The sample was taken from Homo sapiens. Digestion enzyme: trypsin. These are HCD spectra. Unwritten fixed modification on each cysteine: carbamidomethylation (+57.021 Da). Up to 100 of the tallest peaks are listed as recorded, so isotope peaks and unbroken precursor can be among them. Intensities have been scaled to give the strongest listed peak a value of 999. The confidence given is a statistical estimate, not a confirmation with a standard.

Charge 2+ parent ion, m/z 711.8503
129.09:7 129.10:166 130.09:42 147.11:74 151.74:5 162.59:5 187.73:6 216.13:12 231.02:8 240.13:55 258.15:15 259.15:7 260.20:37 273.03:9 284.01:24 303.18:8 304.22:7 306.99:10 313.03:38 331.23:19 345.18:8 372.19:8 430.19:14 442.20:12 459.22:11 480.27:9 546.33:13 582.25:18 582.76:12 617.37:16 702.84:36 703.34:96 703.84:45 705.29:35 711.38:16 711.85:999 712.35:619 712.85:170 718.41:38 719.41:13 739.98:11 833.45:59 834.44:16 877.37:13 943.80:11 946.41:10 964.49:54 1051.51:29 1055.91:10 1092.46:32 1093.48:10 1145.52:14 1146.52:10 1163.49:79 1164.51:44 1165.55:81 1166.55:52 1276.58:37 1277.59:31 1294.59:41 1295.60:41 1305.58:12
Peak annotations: 147.11 (y1); 260.20 (y2); 331.23 (y3); 546.33 (y5); 617.37 (y6); 718.41 (y7); 833.45 (y8); 964.49 (y9); 1051.51 (y10); 1165.55 (y11); 1294.59 (y12); 258.15 (b2); 372.19 (b3); 459.22 (b4); 705.29 (b6); 877.37 (b8); 1092.46 (b10); 1163.49 (b11); 582.25 (b11^2); 1276.58 (b12); 129.10 (y1-H2O); 130.09 (y1-NH3); 240.13 (b2-H2O); 442.20 (b4-NH3); 430.19 (b8-H2O^2); 946.41 (b9-H2O); 702.84 (precursor-H2O^2); 703.34 (precursor-NH3^2); 711.85 (precursor^2); 703.84 (precursor-NH3^2 iso1); 712.35 (precursor^2 iso1); 712.85 (precursor^2 iso2); 834.44 (y8 iso1); 1166.55 (y11 iso1); 1277.59 (b12 iso1); 1295.60 (y12 iso1)
Rank 1: KENSMDTASQAIK - 99%
Organism: Homo sapiens | Precursor neutral mass: 1421.686 Da | Order not shown by the fragments: S9-Q10